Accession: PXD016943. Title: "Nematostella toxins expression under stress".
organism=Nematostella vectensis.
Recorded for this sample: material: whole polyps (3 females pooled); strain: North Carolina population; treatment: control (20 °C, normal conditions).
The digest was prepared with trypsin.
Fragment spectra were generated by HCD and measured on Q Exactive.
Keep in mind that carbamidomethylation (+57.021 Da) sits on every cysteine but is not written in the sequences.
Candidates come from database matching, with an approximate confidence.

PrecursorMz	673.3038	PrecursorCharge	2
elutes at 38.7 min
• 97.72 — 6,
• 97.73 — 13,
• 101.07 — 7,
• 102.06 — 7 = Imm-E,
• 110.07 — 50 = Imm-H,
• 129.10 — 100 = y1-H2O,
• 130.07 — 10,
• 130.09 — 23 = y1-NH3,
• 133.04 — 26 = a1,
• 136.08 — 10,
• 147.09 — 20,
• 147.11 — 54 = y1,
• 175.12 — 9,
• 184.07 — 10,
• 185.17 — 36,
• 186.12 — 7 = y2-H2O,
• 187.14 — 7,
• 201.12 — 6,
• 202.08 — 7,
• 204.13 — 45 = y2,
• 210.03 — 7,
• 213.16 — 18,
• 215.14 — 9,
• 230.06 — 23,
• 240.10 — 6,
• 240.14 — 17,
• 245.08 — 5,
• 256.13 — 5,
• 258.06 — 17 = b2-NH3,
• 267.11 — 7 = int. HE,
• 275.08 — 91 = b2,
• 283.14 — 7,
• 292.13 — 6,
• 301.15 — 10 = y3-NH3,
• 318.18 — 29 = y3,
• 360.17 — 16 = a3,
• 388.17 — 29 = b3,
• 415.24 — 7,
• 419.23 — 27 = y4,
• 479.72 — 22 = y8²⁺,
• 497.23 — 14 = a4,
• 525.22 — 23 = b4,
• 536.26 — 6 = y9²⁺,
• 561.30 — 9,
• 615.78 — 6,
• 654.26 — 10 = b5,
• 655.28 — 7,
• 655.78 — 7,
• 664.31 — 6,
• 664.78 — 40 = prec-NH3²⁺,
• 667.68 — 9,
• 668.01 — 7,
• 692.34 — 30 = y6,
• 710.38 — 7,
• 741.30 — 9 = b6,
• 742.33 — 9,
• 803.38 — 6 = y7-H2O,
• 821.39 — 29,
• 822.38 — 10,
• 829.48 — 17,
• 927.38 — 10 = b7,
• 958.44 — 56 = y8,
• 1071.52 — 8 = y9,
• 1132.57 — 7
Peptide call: CNIHESWTNGK (prob. 99%)
Mods: only the fixed ones; Calculated monoisotopic mass: 1344.5881 Da; Bonds covered: 9 of 10; Precursor neutral mass: 1344.593 Da